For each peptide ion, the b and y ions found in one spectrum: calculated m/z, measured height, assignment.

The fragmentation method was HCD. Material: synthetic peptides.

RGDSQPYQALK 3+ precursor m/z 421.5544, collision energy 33
147.113 = 46% = y1
214.130 = 9% = b2
260.197 = 21% = y2
272.627 = 2% = b5^2
321.154 = 2% = b6^2
329.157 = 88% = b3
331.234 = 32% = y3
360.208 = 33% = y6^2
416.189 = 93% = b4
459.293 = 36% = y4
544.247 = 76% = b5
622.356 = 49% = y5
641.300 = 1% = b6
719.409 = 100% = y6
804.363 = 2% = b7

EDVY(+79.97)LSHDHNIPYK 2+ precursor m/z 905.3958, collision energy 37
147.113 = 26% = y1
245.077 = 40% = b2
310.176 = 49% = y2
344.145 = 15% = b3
407.229 = 100% = y3
512.254 = 1% = y8^2
520.313 = 8% = y4
555.770 = 2% = y9^2
587.175 = 12% = b4
588.721 = 3% = b9^2
612.312 = 2% = y10^2
634.356 = 4% = y5
645.743 = 10% = b10^2
700.259 = 3% = b5
702.285 = 2% = b11^2
733.827 = 1% = y11^2
771.415 = 11% = y6
783.361 = 1% = y12^2
787.291 = 2% = b6
886.442 = 5% = y7
924.350 = 4% = b7
1023.501 = 5% = y8
1039.377 = 10% = b8
1110.533 = 9% = y9
1176.436 = 5% = b9
1223.617 = 4% = y10
1290.479 = 13% = b10
1403.563 = 3% = b11
1466.646 = 1% = y11

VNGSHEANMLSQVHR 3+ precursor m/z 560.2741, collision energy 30
175.119 = 15% = y1
214.119 = 8% = b2
312.178 = 14% = y2
313.672 = 16% = y5^2
370.214 = 3% = y6^2
405.180 = 7% = b8^2
411.246 = 18% = y3
470.701 = 2% = b9^2
495.231 = 2% = b5
527.243 = 8% = b10^2
528.274 = 2% = y9^2
539.305 = 18% = y4
570.759 = 2% = b11^2
624.274 = 2% = b6
626.337 = 100% = y5
661.325 = 9% = y11^2
695.311 = 4% = b7
733.352 = 20% = y13^2
739.421 = 21% = y6
790.373 = 27% = y14^2
809.354 = 30% = b8
870.461 = 5% = y7
940.394 = 35% = b9
984.504 = 4% = y8
1053.478 = 4% = b10
1055.542 = 6% = y9
1184.584 = 2% = y10

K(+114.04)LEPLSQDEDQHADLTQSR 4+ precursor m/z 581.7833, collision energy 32
175.119 = 9% = y1
243.140 = 4% = b3^2
262.151 = 9% = y2
356.229 = 19% = b2
390.210 = 12% = y3
391.724 = 5% = b6^2
464.236 = 23% = y8^2
485.272 = 67% = b3
491.257 = 18% = y4
528.265 = 9% = y9^2
582.325 = 100% = b4
585.779 = 15% = y10^2
604.341 = 21% = y5
650.300 = 24% = y11^2
695.409 = 41% = b5
707.813 = 80% = y12^2
719.368 = 40% = y6
771.843 = 8% = y13^2
782.441 = 10% = b6
790.405 = 57% = y7
815.359 = 47% = y14^2
920.427 = 5% = y16^2
927.464 = 33% = y8
1055.523 = 8% = y9

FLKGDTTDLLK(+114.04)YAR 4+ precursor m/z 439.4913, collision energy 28
175.119 = 16% = y1
205.113 = 2% = y3^2
246.156 = 23% = y2
261.160 = 9% = b2
281.155 = 4% = b5^2
326.182 = 23% = y4^2
331.679 = 4% = b6^2
365.205 = 2% = y8^3
382.203 = 2% = b7^2
382.724 = 34% = y5^2
409.219 = 100% = y3
439.266 = 43% = y6^2
439.716 = 19% = b8^2
496.258 = 3% = b9^2
496.780 = 9% = y7^2
498.935 = 6% = y12^3
536.630 = 4% = y13^3
561.303 = 12% = b5
651.357 = 74% = y4
662.351 = 19% = b6
683.852 = 3% = y11^2
763.398 = 6% = b7
764.441 = 23% = y5
877.525 = 2% = y6
878.425 = 34% = b8
991.509 = 11% = b9
1104.594 = 3% = b10

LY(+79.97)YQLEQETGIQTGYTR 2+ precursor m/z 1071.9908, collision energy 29
175.119 = 10% = y1
276.167 = 8% = y2
357.121 = 100% = b2
496.251 = 31% = y4
520.184 = 43% = b3
597.299 = 46% = y5
648.243 = 56% = b4
725.358 = 68% = y6
761.327 = 36% = b5
838.442 = 10% = y7
895.463 = 59% = y8
996.511 = 56% = y9
1125.553 = 45% = y10
1253.612 = 75% = y11
1382.655 = 82% = y12
1495.739 = 53% = y13
1623.797 = 10% = y14

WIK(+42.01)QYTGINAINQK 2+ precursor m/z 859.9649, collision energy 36
147.113 = 11% = y1
275.171 = 19% = y2
300.171 = 41% = b2
389.214 = 100% = y3
429.246 = 5% = y8^2
470.276 = 52% = b3
502.298 = 36% = y4
573.336 = 31% = y5
598.335 = 4% = b4
687.378 = 43% = y6
761.398 = 1% = b5
800.462 = 6% = y7
857.484 = 23% = y8
919.467 = 3% = b7
958.532 = 26% = y9
1032.551 = 1% = b8
1121.595 = 24% = y10
1249.654 = 6% = y11
1419.759 = 4% = y12